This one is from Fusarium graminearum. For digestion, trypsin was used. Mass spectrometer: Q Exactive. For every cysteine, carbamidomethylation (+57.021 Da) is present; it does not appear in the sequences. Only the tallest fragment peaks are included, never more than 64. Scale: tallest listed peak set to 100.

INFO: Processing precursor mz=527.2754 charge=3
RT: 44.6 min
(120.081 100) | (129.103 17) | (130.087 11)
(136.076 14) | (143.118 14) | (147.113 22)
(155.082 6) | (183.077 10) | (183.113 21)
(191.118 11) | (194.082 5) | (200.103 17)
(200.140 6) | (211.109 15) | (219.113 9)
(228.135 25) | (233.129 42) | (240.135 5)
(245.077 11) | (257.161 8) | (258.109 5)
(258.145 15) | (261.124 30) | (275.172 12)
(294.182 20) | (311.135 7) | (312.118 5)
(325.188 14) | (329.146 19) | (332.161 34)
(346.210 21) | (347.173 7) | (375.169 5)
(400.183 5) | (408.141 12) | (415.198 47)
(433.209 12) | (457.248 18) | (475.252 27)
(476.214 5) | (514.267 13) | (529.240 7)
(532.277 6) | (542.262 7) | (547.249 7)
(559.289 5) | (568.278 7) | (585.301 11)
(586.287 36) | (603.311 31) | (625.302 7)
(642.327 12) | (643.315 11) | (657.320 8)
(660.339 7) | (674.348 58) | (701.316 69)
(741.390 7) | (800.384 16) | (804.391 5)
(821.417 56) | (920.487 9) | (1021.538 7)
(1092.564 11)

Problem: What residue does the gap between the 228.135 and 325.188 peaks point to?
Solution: Delta = 97.053; match: proline (P) (residue mass 97.053).

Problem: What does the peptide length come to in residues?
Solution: 14 residues in total.

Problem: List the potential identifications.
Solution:
#1 LNPYATVFAQEAQK, 0.99

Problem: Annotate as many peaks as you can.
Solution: {"147.113": "y1", "275.172": "y2", "346.210": "y3", "475.252": "y4", "603.311": "y5", "674.348": "y6", "821.417": "y7", "920.487": "y8", "1021.538": "y9", "1092.564": "y10", "228.135": "b2", "325.188": "b3", "559.289": "b5", "660.339": "b6", "129.103": "y1-H2O", "130.087": "y1-NH3", "257.161": "y2-H2O", "258.145": "y2-NH3", "585.301": "y5-H2O", "586.287": "y5-NH3", "657.320": "y6-NH3", "804.391": "y7-NH3", "211.109": "b2-NH3", "542.262": "b5-NH3", "642.327": "b6-H2O", "643.315": "b6-NH3", "741.390": "b7-H2O", "200.140": "a2", "191.118": "int(FA-CO)", "200.103": "int(AQ)", "219.113": "int(FA)", "233.129": "int(PY-CO)", "258.109": "int(QE)", "261.124": "int(PY)", "311.135": "int(AQE-H2O)", "329.146": "int(AQE)", "332.161": "int(PYA)", "347.173": "int(FAQ)", "375.169": "int(NPY)", "400.183": "int(AQEA)", "433.209": "int(PYAT)", "476.214": "int(FAQE)", "532.277": "int(PYATV)", "120.081": "immonium F", "136.076": "immonium Y"}